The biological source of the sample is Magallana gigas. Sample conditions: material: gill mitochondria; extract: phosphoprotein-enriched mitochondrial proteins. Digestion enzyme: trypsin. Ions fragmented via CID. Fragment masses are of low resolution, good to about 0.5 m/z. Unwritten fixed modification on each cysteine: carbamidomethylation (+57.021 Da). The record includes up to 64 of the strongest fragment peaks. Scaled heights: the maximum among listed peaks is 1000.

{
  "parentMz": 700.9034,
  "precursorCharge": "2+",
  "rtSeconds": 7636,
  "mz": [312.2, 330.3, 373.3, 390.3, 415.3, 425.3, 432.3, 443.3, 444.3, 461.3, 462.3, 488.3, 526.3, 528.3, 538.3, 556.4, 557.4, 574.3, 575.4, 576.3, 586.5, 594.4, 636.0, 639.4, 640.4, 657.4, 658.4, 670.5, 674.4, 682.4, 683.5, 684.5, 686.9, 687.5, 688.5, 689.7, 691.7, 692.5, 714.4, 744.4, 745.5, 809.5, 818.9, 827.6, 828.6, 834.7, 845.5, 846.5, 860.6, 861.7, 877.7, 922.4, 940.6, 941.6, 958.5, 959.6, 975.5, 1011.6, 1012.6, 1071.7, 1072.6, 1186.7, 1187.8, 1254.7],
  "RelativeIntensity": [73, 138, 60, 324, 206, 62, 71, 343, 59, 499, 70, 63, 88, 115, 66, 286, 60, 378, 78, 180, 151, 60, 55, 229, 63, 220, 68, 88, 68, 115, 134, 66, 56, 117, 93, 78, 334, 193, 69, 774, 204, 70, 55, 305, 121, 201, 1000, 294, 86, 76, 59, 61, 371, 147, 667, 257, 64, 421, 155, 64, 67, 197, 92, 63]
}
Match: ITDIITGLLANEK
Confidence in the match: 99%
Close rivals: n/a
Mods: none; Elemental formula: C62H109N15O21; Monoisotopic mass: 1399.7922 Da; Precursor mass error: +0.0 ppm; Bonds covered: 10 of 12
Peak labels: 390.3 = y3 | 461.3 = y4 | 574.3 = y5 | 687.5 = y6 | 744.4 = y7 | 845.5 = y8 | 958.5 = y9 | 1071.7 = y10 | 1186.7 = y11 | 330.3 = b3 | 443.3 = b4 | 556.4 = b5 | 657.4 = b6 | 714.4 = b7 | 827.6 = b8 | 940.6 = b9 | 1011.6 = b10 | 1254.7 = b12 | 312.2 = b3-H2O | 425.3 = b4-H2O | 538.3 = b5-H2O | 639.4 = b6-H2O | 809.5 = b8-H2O | 415.3 = a4 | 528.3 = a5 | 691.7 = prec-H2O++ | 462.3 = y4 13C | 575.4 = y5 13C | 658.4 = b6 13C | 745.5 = y7 13C | 828.6 = b8 13C | 846.5 = y8 13C | 959.6 = y9 13C | 1012.6 = b10 13C | 1187.8 = y11 13C